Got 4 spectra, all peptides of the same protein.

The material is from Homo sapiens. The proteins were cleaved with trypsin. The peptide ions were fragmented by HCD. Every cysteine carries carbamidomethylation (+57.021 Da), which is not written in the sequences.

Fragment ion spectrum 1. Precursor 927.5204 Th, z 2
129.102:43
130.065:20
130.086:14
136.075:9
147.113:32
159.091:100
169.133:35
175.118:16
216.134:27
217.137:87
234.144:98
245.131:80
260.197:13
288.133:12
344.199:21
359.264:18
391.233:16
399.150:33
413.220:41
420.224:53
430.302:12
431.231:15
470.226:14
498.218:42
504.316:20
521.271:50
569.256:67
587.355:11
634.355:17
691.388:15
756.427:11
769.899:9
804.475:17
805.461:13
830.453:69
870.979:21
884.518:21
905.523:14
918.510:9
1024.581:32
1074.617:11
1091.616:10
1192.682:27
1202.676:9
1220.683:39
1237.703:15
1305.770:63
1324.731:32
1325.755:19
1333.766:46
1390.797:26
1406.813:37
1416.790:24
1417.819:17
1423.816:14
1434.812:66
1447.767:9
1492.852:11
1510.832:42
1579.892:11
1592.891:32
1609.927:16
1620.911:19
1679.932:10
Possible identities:
1. LMVSVSGRPPPVITWSK - high
Annotated peaks: 159.091 (Imm-W), 234.144 (y2), 217.137 (a2), 245.131 (b2), 830.453 (b8), 1434.812 (b14), 1305.770 (a13), 420.224 (y3), 521.271 (y4), 1333.766 (b13), 129.102 (y1-H2O), 1510.832 (y14), 413.220 (b4-H2O), 1220.683 (b12), 1406.813 (a14), 147.113 (y1), 1324.731 (y12), 1592.891 (y15-NH3), 1192.682 (a12), 216.134 (y2-H2O), 1416.790 (b14-H2O), 870.979 (y16++), 344.199 (b3), 504.316 (internal-PPPVI), 1620.911 (b15), 634.355 (y5), 391.233 (internal-PPPV), 1609.927 (y15), 1237.703 (y11), 431.231 (b4), 130.086 (y1-NH3), 1423.816 (y13), 805.461 (y15++), 288.133 (internal-TW), 1202.676 (b12-H2O), 918.510 (parent-H2O++)

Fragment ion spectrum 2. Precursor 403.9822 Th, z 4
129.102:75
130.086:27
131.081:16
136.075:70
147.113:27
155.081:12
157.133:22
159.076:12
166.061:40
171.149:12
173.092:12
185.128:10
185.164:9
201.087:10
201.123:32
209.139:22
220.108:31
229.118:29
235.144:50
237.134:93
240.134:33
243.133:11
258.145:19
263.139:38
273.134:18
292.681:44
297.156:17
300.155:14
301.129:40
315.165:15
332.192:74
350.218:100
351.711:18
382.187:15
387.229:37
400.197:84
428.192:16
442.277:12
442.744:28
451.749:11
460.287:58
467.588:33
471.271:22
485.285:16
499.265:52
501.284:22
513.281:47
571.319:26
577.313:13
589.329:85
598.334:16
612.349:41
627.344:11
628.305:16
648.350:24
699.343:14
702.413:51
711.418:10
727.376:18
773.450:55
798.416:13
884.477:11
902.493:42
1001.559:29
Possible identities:
1. IVHYVVEALEKGQK - high
Annotated peaks: 350.218 (b3), 237.134 (internal-VH), 589.329 (y5), 400.197 (internal-VHY), 129.102 (y1-H2O), 332.192 (y3), 136.075 (Imm-Y), 460.287 (y4), 773.450 (y7), 499.265 (internal-VHYV), 702.413 (y6), 235.144 (internal-YV-CO), 513.281 (b4), 902.493 (y8), 612.349 (b5), 301.129 (internal-HY), 263.139 (internal-YV), 387.229 (y7++), 467.588 (y12+++), 201.123 (internal-VE-CO), 1001.559 (y9), 229.118 (internal-VE), 442.744 (y8-H2O++), 147.113 (y1), 130.086 (y1-NH3), 571.319 (y5-H2O), 209.139 (internal-VH-CO), 501.284 (y9++), 157.133 (internal-AL-CO), 258.145 (y2-NH3), 273.134 (internal-HY-CO), 351.711 (y6++), 485.285 (a4), 315.165 (y3-NH3), 300.155 (internal-VEA), 577.313 (b10++), 173.092 (internal-EA-CO), 442.277 (y4-H2O), 451.749 (y8++), 884.477 (y8-H2O), 243.133 (internal-LE), 711.418 (b6), 185.128 (internal-AL), 201.087 (internal-EA), 185.164 (a2)

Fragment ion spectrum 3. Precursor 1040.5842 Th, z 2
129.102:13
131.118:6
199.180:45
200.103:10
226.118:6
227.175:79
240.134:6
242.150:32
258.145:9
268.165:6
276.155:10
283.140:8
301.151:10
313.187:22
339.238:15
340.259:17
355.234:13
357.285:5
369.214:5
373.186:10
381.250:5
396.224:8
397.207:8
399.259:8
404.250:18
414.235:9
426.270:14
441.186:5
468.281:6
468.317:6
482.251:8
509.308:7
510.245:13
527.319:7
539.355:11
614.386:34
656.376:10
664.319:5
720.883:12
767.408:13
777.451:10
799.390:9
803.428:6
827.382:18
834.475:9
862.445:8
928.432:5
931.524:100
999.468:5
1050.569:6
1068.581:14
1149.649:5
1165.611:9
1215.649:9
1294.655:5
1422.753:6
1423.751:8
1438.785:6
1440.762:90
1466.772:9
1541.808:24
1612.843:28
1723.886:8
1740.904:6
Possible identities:
1. LLLQATPQFHPGYPLKEK - high
Annotated peaks: 931.524 (y8), 1440.762 (y12), 227.175 (b2), 199.180 (a2), 614.386 (y5), 242.150 (internal-LQ), 1612.843 (y14), 1541.808 (y13), 313.187 (internal-LQA), 404.250 (y3), 340.259 (b3), 339.238 (internal-PLK), 426.270 (internal-LLQA), 1068.581 (y9), 129.102 (y1-H2O), 355.234 (internal-LLQ), 510.245 (internal-PQFH), 720.883 (y12++), 539.355 (b5), 656.376 (internal-PGYPLK), 373.186 (internal-PQF), 200.103 (internal-QA), 777.451 (y6), 276.155 (y2), 301.151 (internal-QAT), 1215.649 (y10), 414.235 (internal-LQAT), 258.145 (y2-H2O), 1466.772 (b13), 834.475 (y7), 862.445 (y15-NH3++), 283.140 (internal-QAT-H2O), 1423.751 (y12-H2O 13C), 1723.886 (y15-NH3), 468.317 (b4), 226.118 (internal-PQ), 1422.753 (y12-H2O), 468.281 (internal-PLKE), 1050.569 (y9-H2O), 1740.904 (y15), 1438.785 (a13), 1149.649 (b10), 664.319 (internal-PQFHPG)

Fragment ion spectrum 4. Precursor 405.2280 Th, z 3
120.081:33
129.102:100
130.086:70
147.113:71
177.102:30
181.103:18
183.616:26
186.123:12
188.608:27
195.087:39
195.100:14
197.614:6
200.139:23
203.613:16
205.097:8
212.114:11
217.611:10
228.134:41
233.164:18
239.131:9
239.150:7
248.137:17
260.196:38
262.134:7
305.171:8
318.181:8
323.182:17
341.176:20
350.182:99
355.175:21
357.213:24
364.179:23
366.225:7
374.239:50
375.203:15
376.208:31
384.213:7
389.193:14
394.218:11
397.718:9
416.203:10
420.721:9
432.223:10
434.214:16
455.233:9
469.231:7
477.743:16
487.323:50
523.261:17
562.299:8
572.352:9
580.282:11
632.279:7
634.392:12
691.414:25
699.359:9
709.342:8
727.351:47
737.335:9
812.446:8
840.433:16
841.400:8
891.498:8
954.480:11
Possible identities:
1. HGKAEGFINLK - high
Annotated peaks: 129.102 (y1-H2O), 147.113 (y1), 130.086 (y1-NH3), 374.239 (y3), 487.323 (y4), 727.351 (b7), 228.134 (internal-IN), 195.087 (b2), 260.196 (y2), 120.081 (Imm-F), 376.208 (b4-H2O), 177.102 (internal-GF-CO), 188.608 (b4-H2O++), 691.414 (y6), 357.213 (y3-NH3), 200.139 (internal-KA), 364.179 (b7++), 355.175 (b7-H2O++), 323.182 (b3), 523.261 (b5), 477.743 (b9++), 840.433 (b8), 375.203 (internal-FIN), 186.123 (internal-GK), 634.392 (y5), 394.218 (b4), 954.480 (b9), 580.282 (b6), 432.223 (internal-GFIN), 420.721 (b8++), 699.359 (a7), 205.097 (internal-GF), 709.342 (b7-H2O), 305.171 (b3-H2O), 891.498 (y8), 318.181 (internal-GFI), 469.231 (b9-NH3++), 262.134 (b5++), 366.225 (a4), 197.614 (b4++)

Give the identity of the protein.
Titin (TTN, Q8WZ42).